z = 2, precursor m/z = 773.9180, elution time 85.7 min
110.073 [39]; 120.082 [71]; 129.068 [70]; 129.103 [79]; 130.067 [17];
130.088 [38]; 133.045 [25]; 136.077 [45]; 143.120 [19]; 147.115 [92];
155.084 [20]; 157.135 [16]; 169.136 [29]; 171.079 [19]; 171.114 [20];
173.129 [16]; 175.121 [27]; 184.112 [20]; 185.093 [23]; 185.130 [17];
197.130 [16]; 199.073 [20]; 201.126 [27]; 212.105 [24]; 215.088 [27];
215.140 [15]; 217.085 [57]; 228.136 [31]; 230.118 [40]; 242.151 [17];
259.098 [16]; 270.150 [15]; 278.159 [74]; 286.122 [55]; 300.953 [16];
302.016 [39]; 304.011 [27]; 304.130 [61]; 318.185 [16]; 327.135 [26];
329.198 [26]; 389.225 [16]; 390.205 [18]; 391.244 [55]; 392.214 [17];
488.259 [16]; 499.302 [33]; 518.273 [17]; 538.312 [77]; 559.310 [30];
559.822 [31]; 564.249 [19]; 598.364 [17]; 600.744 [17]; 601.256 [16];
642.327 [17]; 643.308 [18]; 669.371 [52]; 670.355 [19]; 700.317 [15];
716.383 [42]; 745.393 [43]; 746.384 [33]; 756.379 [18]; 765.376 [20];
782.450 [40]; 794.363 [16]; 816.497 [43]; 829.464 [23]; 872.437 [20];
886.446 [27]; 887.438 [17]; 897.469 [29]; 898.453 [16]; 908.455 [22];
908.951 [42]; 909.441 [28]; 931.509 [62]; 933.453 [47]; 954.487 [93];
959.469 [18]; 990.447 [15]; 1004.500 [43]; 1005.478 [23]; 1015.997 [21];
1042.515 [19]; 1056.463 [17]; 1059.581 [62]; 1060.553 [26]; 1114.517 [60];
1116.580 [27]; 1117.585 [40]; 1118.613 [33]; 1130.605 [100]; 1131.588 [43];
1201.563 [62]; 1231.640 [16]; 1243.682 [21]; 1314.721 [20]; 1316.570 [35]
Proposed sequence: MTALAQDFAVGLGPR (confidence 99%)
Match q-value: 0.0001
Species: Homo sapiens
Order not shown by the fragments: M1-T2, D7-A9, G11-L12, G13-P14
Assignments:
* 1130.605 = y(11)
* 120.082 = imm F
* 931.509 = y(9)
* 1059.581 = y(10)
* 304.130 = b(3)
* 286.122 = b(3)-H2O
* 499.302 = y(5)
* 175.121 = y(1)
* 215.088 = b(2)-H2O
* 329.198 = y(3)
* 1243.682 = y(12)
* 1314.721 = y(13)
* 1042.515 = y(10)-NH3
* 598.364 = y(6)
* 488.259 = b(5)

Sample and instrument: Sample origin: Homo sapiens. Experimental condition: strain: HK-2; material: cells. Protease: trypsin. Mass spectrometer: Q Exactive. Fragmentation method: HCD.